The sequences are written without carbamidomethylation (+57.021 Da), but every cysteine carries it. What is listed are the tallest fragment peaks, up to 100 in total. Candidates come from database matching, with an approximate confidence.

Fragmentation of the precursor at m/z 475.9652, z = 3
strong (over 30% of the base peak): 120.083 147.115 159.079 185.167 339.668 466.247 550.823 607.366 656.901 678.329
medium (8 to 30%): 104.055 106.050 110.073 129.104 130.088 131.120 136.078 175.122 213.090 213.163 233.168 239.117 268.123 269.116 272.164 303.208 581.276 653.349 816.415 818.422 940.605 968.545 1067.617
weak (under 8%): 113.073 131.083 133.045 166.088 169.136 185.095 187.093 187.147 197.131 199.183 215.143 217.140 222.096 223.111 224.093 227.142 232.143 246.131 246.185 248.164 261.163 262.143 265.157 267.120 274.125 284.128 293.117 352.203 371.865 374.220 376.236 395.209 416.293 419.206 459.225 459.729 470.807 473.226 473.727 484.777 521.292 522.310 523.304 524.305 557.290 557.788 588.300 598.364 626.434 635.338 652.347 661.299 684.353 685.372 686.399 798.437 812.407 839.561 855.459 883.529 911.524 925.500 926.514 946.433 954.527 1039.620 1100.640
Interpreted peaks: y11^2 = 607.366, a2 = 185.167, y1 = 147.115, y12^2 = 656.901, y10^2 = 550.823, b2 = 213.163, y1-18 = 129.104, y1-17 = 130.088, y9 = 940.605, y3 = 303.208, y10 = 1100.640, y2 = 246.185, y9^2 = 470.807, y8 = 839.561, y6 = 626.434, imm. C(cam) = 133.045, y11-18^2 = 598.364, y4 = 416.293
Sequence: IVLCTGRPLIGVK (0.99)
Modified residues: only the fixed ones | Theoretical neutral mass: 1424.8537 Da | Share of listed intensity explained: 35% | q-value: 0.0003 | Source protein: Sugar-phosphatase (CKN69_08845, A0A7Z8CZP3) | Neutral mass: 1424.874 Da
Probably co-isolated: FITHLQYFAQR, 3+, precursor 475.26. Ions: y1 = 175.122, b2 = 261.163, y3 = 374.220, y4 = 521.292, y5 = 684.353, y7 = 925.500

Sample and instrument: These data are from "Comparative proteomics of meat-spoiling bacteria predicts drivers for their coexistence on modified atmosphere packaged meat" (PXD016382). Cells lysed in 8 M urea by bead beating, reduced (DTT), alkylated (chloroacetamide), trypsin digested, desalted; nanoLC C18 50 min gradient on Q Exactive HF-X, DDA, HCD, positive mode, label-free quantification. The sample: material: bacterial cells; medium: meat simulation medium; time: exponential growth phase. Protease: trypsin. Which instrument and fragmentation? Q Exactive HF-X and HCD.